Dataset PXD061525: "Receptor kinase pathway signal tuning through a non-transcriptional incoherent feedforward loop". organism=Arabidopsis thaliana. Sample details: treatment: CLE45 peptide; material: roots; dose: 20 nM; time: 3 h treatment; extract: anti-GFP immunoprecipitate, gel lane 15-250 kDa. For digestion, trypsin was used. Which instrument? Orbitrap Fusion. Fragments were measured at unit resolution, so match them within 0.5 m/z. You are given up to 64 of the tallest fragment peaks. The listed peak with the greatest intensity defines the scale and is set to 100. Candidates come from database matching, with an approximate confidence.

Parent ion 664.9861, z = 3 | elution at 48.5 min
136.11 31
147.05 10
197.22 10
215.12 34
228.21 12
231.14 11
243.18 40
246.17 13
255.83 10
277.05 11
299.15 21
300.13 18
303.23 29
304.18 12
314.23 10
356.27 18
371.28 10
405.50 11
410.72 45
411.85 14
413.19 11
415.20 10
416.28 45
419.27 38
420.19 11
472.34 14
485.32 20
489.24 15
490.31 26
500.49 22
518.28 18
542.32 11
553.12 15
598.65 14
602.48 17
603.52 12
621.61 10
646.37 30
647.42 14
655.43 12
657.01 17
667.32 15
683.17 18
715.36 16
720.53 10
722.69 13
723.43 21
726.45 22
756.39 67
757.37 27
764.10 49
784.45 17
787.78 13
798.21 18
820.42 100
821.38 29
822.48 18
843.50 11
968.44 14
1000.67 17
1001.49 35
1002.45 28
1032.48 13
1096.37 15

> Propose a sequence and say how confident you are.
LELELAEVEM[Oxidation]PGLM[Oxidation]AC[Carbamidomethyl]R
Assignment confidence: 99%

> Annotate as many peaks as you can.
553.12 [y4], 723.43 [y6], 820.42 [y7], 410.72 [y7 2+], 598.65 [y10 2+], 243.18 [b2], 356.27 [b3], 485.32 [b4], 655.43 [b12-H2O 2+], 215.12 [a2], 821.38 [y7 isotope]

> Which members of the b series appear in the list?
b2, b3 and b4.

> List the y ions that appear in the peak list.
y4, y6, y7 and y10.

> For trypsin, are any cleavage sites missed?
Zero missed sites.